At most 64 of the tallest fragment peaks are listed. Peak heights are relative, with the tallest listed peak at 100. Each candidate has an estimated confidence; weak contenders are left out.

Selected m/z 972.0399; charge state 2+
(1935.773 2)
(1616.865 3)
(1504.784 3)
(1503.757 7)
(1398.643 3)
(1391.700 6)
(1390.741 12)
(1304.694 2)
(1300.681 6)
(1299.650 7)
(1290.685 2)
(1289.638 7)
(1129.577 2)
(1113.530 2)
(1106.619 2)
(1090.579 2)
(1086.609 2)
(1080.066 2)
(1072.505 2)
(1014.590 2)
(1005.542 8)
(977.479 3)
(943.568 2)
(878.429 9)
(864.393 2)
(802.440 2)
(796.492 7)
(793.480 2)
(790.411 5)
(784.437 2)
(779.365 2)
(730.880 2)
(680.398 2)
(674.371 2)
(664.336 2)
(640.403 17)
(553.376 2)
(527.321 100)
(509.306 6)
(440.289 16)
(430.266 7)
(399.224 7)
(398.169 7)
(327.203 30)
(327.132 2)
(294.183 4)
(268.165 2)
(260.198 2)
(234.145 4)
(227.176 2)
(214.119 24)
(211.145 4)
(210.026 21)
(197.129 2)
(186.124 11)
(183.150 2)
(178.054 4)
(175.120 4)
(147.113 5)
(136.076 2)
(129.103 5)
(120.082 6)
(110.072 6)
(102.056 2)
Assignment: NVILLTC(+57.02)DAFGVLPPVSK 99%
Modified residues: carbamidomethylation on C7
Elemental formula: C89H147N21O25S
Monoisotopic mass: 1942.0598 Da
Mass error: +2.8 ppm
Share of listed intensity explained: 62%
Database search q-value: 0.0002
Source protein: phosphoenolpyruvate carboxykinase (ATP) (ACA1_231010, L8H852)
Position in protein: 206-223
Species: Acanthamoeba castellanii
Measured neutral mass: 1942.065 Da
Peak labels:
F immonium 120.082
y1-H2O 129.103
y1 147.113
internal LP-CO 183.150
a2 186.124
internal PV 197.129
internal LP 211.145
b2 214.119
internal IL 227.176
y2 234.145
internal PPV 294.183
b3 327.203
y4 430.266
b4 440.289
y5-H2O 509.306
y5 527.321
b5 553.376
y6 640.403
y8 796.492
y9 943.568
y10 1014.590
b10-H2O 1129.577
y12 1289.638
y15 1616.865

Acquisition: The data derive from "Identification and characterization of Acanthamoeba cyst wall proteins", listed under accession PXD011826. Biological source: Acanthamoeba castellanii str. Neff. Sample details: strain: Neff; material: purified mature cyst walls. Digestion protease: trypsin.